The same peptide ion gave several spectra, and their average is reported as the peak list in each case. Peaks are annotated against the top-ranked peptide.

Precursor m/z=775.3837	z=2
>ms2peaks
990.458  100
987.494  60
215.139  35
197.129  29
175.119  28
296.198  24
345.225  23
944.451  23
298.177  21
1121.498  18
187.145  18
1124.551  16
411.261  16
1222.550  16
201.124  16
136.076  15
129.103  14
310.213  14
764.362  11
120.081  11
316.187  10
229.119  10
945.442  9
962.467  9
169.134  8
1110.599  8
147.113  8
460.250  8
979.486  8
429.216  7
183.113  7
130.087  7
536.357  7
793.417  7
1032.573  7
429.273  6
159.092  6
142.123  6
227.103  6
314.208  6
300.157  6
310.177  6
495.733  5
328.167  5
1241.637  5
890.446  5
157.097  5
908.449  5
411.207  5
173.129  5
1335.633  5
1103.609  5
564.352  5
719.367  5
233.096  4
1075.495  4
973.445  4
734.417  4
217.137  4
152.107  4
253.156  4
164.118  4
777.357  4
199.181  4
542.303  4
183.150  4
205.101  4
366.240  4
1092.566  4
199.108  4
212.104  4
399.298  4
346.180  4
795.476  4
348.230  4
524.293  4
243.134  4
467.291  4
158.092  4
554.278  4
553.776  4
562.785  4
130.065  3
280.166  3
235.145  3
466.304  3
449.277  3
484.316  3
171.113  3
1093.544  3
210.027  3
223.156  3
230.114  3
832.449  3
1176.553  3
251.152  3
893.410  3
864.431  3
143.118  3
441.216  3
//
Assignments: y(1) at 175.12; y(6) at 764.36; y(7) at 893.41; y(8) at 990.46; y(8)++ at 495.73; y(9) at 1121.50; y(10) at 1222.55; y(11) at 1335.63; b(2) at 215.14; b(4) at 429.27; y(1)-NH3 at 158.09; b(2)-H2O at 197.13; b(3)-H2O at 310.21; b(4)-H2O at 411.26; b(5)-H2O at 542.30; a(2) at 187.15; int(TLT-H2O) at 298.18; int(TLT) at 316.19; int(LTM-H2O) at 328.17; int(LTM) at 346.18
Possible peptides:
  LTLTMPETMS(fo)IER	70%
  LTLTMPET(fo)MSIER	25%
The fragments leave the site open.
Protein: Cysteine synthase A (cysK, P0ABK5)
Taxon: Escherichia coli

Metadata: The analysed material came from Escherichia coli. These are HCD spectra.